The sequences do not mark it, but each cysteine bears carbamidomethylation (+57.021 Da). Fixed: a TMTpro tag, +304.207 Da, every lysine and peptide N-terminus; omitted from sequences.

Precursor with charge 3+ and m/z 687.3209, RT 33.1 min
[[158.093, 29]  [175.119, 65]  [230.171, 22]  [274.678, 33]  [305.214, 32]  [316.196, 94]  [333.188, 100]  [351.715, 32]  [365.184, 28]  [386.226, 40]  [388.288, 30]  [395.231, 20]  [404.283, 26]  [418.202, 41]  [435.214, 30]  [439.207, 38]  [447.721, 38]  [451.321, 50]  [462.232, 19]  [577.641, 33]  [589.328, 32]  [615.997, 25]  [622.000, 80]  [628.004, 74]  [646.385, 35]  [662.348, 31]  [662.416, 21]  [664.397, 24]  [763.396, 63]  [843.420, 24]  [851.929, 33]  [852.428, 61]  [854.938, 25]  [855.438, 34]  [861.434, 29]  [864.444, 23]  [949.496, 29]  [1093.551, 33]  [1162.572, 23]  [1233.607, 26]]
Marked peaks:
ion	m/z
y1	175.119
y3	333.188
y4	462.232
y6	662.348
y7	763.396
y9	949.496
y11	1093.551
b2++	274.678
b3++	365.184
y1-NH3	158.093
y12-H3PO4	1162.572
y13-H3PO4	1233.607
b3-H3PO4++	316.196
b4-H3PO4++	351.715
b5-H3PO4++	435.214
whole tag	305.214
Sequence: SRT(+79.97)AS(+79.97)GSSVTSLEGTR
Reliability: medium, 80%
Not ruled out: S(+79.97)RTAS(+79.97)GSSVTSLEGTR (very low, 10%); SRT(+79.97)ASGS(+79.97)SVTSLEGTR (very low, 5%)
The site of the modification is ambiguous.
From protein: Protein NDRG1 (Ndrg1, Q62433) | Taxon: Mus musculus | Precursor neutral mass: 2058.941 Da

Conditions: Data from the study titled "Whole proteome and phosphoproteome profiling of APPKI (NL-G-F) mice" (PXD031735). The sample is from Mus musculus. The sample: material: brain. Proteins were digested with trypsin. Instrument: Q Exactive HF; fragmentation: HCD.